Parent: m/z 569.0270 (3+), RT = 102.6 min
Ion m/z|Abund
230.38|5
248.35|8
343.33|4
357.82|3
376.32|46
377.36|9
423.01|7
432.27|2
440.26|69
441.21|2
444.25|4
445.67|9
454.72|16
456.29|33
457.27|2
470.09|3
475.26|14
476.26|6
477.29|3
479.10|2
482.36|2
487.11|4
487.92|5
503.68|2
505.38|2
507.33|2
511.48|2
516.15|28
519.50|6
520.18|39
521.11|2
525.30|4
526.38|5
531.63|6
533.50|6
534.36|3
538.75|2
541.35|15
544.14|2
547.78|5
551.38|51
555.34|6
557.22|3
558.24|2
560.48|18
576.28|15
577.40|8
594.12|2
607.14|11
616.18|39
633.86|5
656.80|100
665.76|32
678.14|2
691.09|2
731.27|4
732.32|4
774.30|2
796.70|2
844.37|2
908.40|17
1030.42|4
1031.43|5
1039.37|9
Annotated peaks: 376.32 -> y1 | 616.18 -> b10 2+ | 665.76 -> b11 2+ | 516.15 -> b8 2+ | 576.28 -> y3 | 475.26 -> y2 | 607.14 -> b10-H2O 2+ | 377.36 -> y1 M+1 | 476.26 -> y2 M+1 | 1030.42 -> b8 | 343.33 -> b1 | 731.27 -> b5
Candidate: [+229.1629]-LGAIFLEGVTVK[+229.1629] (probable, 90%)
Formula: C75[13C]8H139N15[15N]2O20
Calculated mass: 1704.0591 Da
Backbone bonds with an ion: 6 of 11
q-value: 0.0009
Protein: mRNA-capping enzyme (RNGTT, O60942)
Position in protein: 228-239

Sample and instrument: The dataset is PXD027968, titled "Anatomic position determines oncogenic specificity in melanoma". Species of origin: Homo sapiens. Protease used: trypsin. Mass spectrometer: Orbitrap Fusion Lumos. Fragmentation method: CID. The fragment scans are low resolution (about ±0.5 m/z).